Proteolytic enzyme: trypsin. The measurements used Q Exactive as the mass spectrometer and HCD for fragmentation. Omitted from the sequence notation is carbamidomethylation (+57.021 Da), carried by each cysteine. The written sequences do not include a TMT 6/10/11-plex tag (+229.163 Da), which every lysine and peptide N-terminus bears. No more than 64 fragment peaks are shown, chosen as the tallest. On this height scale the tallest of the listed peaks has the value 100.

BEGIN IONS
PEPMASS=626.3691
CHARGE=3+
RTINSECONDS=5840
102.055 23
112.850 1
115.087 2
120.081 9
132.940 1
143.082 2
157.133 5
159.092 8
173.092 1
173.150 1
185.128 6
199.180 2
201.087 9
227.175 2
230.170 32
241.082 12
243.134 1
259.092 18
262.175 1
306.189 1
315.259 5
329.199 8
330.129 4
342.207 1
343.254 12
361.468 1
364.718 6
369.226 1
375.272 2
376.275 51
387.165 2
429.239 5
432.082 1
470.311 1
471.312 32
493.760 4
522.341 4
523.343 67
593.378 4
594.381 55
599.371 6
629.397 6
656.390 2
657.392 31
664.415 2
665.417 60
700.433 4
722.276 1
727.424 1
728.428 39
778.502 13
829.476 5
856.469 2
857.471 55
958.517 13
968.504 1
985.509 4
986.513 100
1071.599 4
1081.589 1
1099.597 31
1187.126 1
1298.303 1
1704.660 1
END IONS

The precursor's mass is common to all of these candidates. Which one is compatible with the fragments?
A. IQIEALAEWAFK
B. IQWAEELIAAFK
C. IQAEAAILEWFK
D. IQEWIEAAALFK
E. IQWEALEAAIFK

B, i.e. IQWAEELIAAFK. Counting the matched b and y ions gives 6 for A, 13 for B, 5 for C, 7 for D and 9 for E.

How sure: confident, 99%
Annotation: 102.055 [immonium E]; 115.087 [int. AA-CO]; 120.081 [immonium F]; 143.082 [int. AA]; 157.133 [int. IA-CO]; 159.092 [immonium W]; 173.092 [int. AE-CO]; 185.128 [int. IA]; 199.180 [int. LI-CO]; 201.087 [int. AE]; 227.175 [int. LI]; 230.170 [tag ion]; 241.082 [int. EE-H2O]; 243.134 [int. EL]; 259.092 [int. EE]; 262.175 [y2^2+]; 315.259 [a1]; 330.129 [int. AEE]; 343.254 [b1]; 376.275 [y1]; 387.165 [int. WAE]; 471.312 [b2]; 523.343 [y2]; 594.381 [y3]; 629.397 [a3]; 657.392 [b3]; 665.417 [y4]; 700.433 [a4]; 728.428 [b4]; 778.502 [y5]; 829.476 [a5]; 857.471 [b5]; 958.517 [a6]; 968.504 [b6-H2O]; 986.513 [b6]; 1071.599 [a7]; 1081.589 [b7-H2O]; 1099.597 [b7]